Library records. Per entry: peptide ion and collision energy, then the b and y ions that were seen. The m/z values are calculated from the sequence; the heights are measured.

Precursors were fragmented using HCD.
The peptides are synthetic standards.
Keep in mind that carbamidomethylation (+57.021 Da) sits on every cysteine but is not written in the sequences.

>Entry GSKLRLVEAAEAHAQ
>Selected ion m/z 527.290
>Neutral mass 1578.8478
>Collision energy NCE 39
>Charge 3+
#mass, RelativeIntensity, ion
137.081, 10, b(3)(2+)
145.061, 10, b(2)
147.076, 100, y(1)
218.114, 19, y(2)
271.674, 18, b(5)(2+)
328.216, 7, b(6)(2+)
355.172, 34, y(3)
377.750, 11, b(7)(2+)
426.210, 21, y(4)
477.790, 7, b(9)(2+)
513.309, 13, b(10)(2+)
542.341, 15, b(5)
555.252, 16, y(5)
577.830, 15, b(11)(2+)
597.815, 6, y(11)(2+)
613.349, 15, b(12)(2+)
626.289, 16, y(6)
654.357, 16, y(12)(2+)
655.425, 7, b(6)
697.326, 18, y(7)
718.404, 9, y(13)(2+)
826.369, 7, y(8)
883.536, 21, b(8)
954.573, 15, b(9)
1025.610, 7, b(10)
1154.653, 11, b(11)

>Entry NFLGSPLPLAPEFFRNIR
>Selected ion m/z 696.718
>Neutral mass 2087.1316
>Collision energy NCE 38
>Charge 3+
#mass, RelativeIntensity, ion
175.119, 36, y(1)
262.119, 42, b(2)
375.203, 29, b(3)
539.793, 13, y(8)(2+)
575.312, 5, y(9)(2+)
631.854, 4, y(10)(2+)
680.380, 100, y(11)(2+)
736.922, 11, y(12)(2+)
785.449, 57, y(13)(2+)
828.965, 14, y(14)(2+)
852.484, 5, y(6)
857.475, 66, y(15)(2+)
914.017, 30, y(16)(2+)
1078.579, 17, y(8)
1359.753, 19, y(11)

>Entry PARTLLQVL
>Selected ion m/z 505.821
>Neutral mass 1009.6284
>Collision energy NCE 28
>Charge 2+
#mass, RelativeIntensity, ion
132.102, 11, y(1)
231.170, 22, y(2)
270.169, 1, b(5)(2+)
325.198, 3, b(3)
326.711, 6, b(6)(2+)
359.229, 2, y(3)
390.740, 100, b(7)(2+)
440.274, 16, b(8)(2+)
539.330, 8, b(5)
652.414, 30, b(6)
780.473, 86, b(7)
842.546, 1, y(7)
879.541, 14, b(8)
913.583, 1, y(8)

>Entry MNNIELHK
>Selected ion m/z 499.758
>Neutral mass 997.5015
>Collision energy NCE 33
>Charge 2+
#mass, RelativeIntensity, ion
147.113, 25, y(1)
246.091, 76, b(2)
284.172, 78, y(2)
320.195, 1, y(5)(2+)
360.134, 36, b(3)
377.216, 8, y(6)(2+)
397.256, 38, y(3)
434.238, 23, y(7)(2+)
473.218, 6, b(4)
526.298, 70, y(4)
602.260, 6, b(5)
639.382, 50, y(5)
753.425, 100, y(6)
852.403, 4, b(7)
867.468, 93, y(7)

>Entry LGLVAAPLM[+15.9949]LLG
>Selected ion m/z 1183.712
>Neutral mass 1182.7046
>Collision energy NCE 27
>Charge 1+
#mass, RelativeIntensity, ion
284.197, 4, b(3)
383.265, 2, b(4)
449.243, 7, y(4)
454.302, 6, b(5)
525.340, 16, b(6)
622.392, 4, b(7)
659.380, 100, y(6)
730.417, 25, y(7)
735.476, 6, b(8)
801.454, 5, y(8)
882.512, 9, b(9)
995.596, 10, b(10)
1108.680, 6, b(11)

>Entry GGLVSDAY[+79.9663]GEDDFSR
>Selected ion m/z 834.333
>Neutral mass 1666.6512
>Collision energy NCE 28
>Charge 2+
#mass, RelativeIntensity, ion
175.119, 3, y(1)
228.134, 81, b(3)
262.151, 6, y(2)
327.203, 20, b(4)
409.219, 12, y(3)
414.235, 6, b(5)
524.246, 9, y(4)
529.262, 3, b(6)
570.206, 6, y(9)(2+)
600.299, 2, b(7)
627.719, 3, y(10)(2+)
639.273, 11, y(5)
671.235, 7, y(11)(2+)
720.769, 7, y(12)(2+)
768.316, 3, y(6)
825.337, 47, y(7)
843.328, 3, b(8)
1068.367, 34, y(8)
1139.404, 37, y(9)
1254.431, 37, y(10)
1341.463, 100, y(11)
1440.531, 6, y(12)

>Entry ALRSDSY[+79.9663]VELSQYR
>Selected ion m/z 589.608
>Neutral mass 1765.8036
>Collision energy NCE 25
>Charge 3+
#mass, RelativeIntensity, ion
175.119, 6, y(1)
185.128, 2, b(2)
277.140, 2, y(4)(2+)
333.682, 10, y(5)(2+)
338.182, 14, y(2)
341.230, 3, b(3)
398.203, 1, y(6)(2+)
437.179, 33, b(7)(2+)
447.738, 2, y(7)(2+)
466.241, 18, y(3)
486.713, 14, b(8)(2+)
543.289, 6, b(5)
551.234, 23, b(9)(2+)
553.273, 100, y(4)
607.776, 4, b(10)(2+)
630.321, 10, b(6)
651.292, 3, b(11)(2+)
666.357, 69, y(5)
791.849, 3, y(12)(2+)
795.400, 50, y(6)
848.391, 1, y(13)(2+)
873.350, 59, b(7)
894.468, 9, y(7)
972.419, 34, b(8)
1101.461, 54, b(9)
1214.545, 1, b(10)

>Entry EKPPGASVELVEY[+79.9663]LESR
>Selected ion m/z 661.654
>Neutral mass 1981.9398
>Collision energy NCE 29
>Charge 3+
#mass, RelativeIntensity, ion
175.119, 12, y(1)
258.145, 3, b(2)
262.151, 24, y(2)
391.194, 12, y(3)
438.679, 11, y(6)(2+)
448.230, 8, b(9)(2+)
488.213, 37, y(7)(2+)
504.278, 15, y(4)
504.772, 8, b(10)(2+)
509.272, 3, b(5)
544.755, 3, y(8)(2+)
667.341, 8, b(7)
747.307, 49, y(5)
766.409, 9, b(8)
814.882, 3, y(14)(2+)
863.408, 35, y(15)(2+)
876.350, 100, y(6)
895.452, 39, b(9)
975.418, 57, y(7)
1008.536, 40, b(10)
1088.502, 20, y(8)
1107.604, 10, b(11)
1217.545, 3, y(9)

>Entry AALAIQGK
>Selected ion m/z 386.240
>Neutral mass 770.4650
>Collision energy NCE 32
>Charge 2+
#mass, RelativeIntensity, ion
143.081, 43, b(2)
147.113, 6, y(1)
204.134, 39, y(2)
256.166, 23, b(3)
327.203, 3, b(4)
332.193, 54, y(3)
445.277, 60, y(4)
516.314, 100, y(5)
629.398, 39, y(6)
700.435, 7, y(7)

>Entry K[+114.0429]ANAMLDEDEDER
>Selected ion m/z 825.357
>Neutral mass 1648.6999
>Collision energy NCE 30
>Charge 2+
#mass, RelativeIntensity, ion
175.119, 18, y(1)
304.162, 80, y(2)
314.182, 43, b(2)
419.188, 11, y(3)
428.225, 26, b(3)
499.262, 27, b(4)
548.231, 26, y(4)
630.303, 22, b(5)
663.258, 19, y(5)
743.387, 17, b(6)
792.301, 43, y(6)
858.414, 6, b(7)
907.328, 74, y(7)
1020.412, 100, y(8)
1102.483, 3, b(9)
1151.452, 86, y(9)
1222.489, 59, y(10)
1336.532, 100, y(11)
1346.553, 4, b(11)
1407.569, 34, y(12)

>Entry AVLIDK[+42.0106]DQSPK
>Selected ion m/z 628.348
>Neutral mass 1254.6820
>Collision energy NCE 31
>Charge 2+
#mass, RelativeIntensity, ion
147.113, 3, y(1)
171.113, 48, b(2)
244.166, 13, y(2)
284.197, 40, b(3)
331.198, 12, y(3)
397.281, 2, b(4)
399.224, 2, b(7)(2+)
430.211, 3, y(7)(2+)
459.256, 11, y(4)
486.753, 8, y(8)(2+)
512.308, 2, b(5)
543.295, 7, y(9)(2+)
574.283, 13, y(5)
744.389, 22, y(6)
859.416, 100, y(7)
972.500, 64, y(8)
1085.584, 39, y(9)

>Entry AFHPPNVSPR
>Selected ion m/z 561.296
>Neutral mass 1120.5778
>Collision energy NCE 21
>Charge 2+
#mass, RelativeIntensity, ion
272.172, 1, y(2)
356.172, 87, b(3)
359.204, 1, y(3)
383.714, 19, y(7)(2+)
452.243, 71, y(8)(2+)
453.224, 3, b(4)
525.778, 3, y(9)(2+)
669.368, 7, y(6)
763.389, 1, b(7)
766.421, 100, y(7)
903.480, 2, y(8)